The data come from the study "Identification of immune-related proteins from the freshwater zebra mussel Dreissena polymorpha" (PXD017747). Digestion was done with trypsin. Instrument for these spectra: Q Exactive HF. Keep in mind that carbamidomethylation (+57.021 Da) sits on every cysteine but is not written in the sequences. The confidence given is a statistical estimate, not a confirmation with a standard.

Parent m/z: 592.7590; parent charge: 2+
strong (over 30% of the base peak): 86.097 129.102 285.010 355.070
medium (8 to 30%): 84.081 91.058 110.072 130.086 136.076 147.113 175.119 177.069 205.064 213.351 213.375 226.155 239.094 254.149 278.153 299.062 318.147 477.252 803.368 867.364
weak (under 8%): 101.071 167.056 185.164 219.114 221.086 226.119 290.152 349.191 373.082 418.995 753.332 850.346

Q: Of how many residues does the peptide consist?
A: 10 amino acid residues.

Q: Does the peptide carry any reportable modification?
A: Yes. On the peptide: oxidation on M1 and oxidation on M5.

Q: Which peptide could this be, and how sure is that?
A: M(ox)GINM(ox)EQAMK
Certainty: 99%

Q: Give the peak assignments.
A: L/I immonium 86.097, y1-H2O 129.102, y1 147.113, K-NH3 immonium 84.081, y7 867.364, b2 205.064, y7-CH4SO 803.368, b3 318.147, y2 278.153, b3-CH4SO 254.149, y1-NH3 130.086, a2 177.069, y4 477.252, y3 349.191, y7-NH3 850.346, a3 290.152, y6 753.332, Q immonium 101.071

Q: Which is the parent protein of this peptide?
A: Uncharacterized protein (DPMN_066046, A0A9D3YSR7), residues 42 to 51.

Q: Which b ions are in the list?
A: b2 and b3.

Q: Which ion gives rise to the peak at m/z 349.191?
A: The peak at m/z 349.191 comes from y3, that is, the last 3 residues (AMK), charge 1+.